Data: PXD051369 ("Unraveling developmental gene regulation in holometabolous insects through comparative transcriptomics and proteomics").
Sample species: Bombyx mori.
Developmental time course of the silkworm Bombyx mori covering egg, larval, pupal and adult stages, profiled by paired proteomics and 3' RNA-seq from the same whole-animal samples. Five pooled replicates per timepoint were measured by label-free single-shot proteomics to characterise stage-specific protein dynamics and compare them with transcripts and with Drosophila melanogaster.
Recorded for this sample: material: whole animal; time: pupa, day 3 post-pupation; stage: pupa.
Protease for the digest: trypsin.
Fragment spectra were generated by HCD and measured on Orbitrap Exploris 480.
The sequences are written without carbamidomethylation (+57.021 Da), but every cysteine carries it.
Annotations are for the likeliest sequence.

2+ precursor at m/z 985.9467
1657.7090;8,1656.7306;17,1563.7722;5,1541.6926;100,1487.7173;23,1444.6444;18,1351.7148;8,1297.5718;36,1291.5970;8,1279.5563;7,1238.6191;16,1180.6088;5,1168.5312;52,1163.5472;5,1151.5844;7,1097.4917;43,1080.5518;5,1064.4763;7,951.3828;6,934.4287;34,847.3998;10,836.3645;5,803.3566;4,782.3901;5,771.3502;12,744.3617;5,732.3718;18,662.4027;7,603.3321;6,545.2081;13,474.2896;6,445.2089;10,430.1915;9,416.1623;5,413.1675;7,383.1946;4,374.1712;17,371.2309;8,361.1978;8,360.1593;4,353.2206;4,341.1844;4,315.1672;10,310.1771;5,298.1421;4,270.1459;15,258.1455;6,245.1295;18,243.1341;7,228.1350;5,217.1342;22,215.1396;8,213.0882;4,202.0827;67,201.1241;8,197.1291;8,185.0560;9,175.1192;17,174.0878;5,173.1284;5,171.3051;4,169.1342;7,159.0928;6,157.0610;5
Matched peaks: 159.0928 = imm(W), 174.0878 = a2, 175.1192 = y1, 185.0560 = b2-NH3, 202.0827 = b2, 213.0882 = internal DP, 215.1396 = internal EI-CO, 217.1342 = internal PF-CO, 228.1350 = internal NL, 243.1341 = internal EI, 245.1295 = internal PF, 298.1421 = b3-NH3, 315.1672 = b3, 360.1593 = internal DPF, 361.1978 = y2, 374.1712 = internal PFE, 413.1675 = b4-NH3, 430.1915 = b4, 445.2089 = internal PFEA, 474.2896 = y3, 603.3321 = y4, 732.3718 = y5, 771.3502 = y12^2, 803.3566 = b7, 847.3998 = y6, 934.4287 = y7, 1097.4917 = y8, 1168.5312 = y9, 1279.5563 = y10-H2O, 1297.5718 = y10, 1444.6444 = y11, 1541.6926 = y12, 1656.7306 = y13
Putative peptide: SNLDPFEAYSDEEIWR
Match confidence: 0.99
Other possibilities: none
Modifications: none | Mass error: +4.8 ppm | Share of listed intensity explained: 73% | Cleavages seen: 14 of 15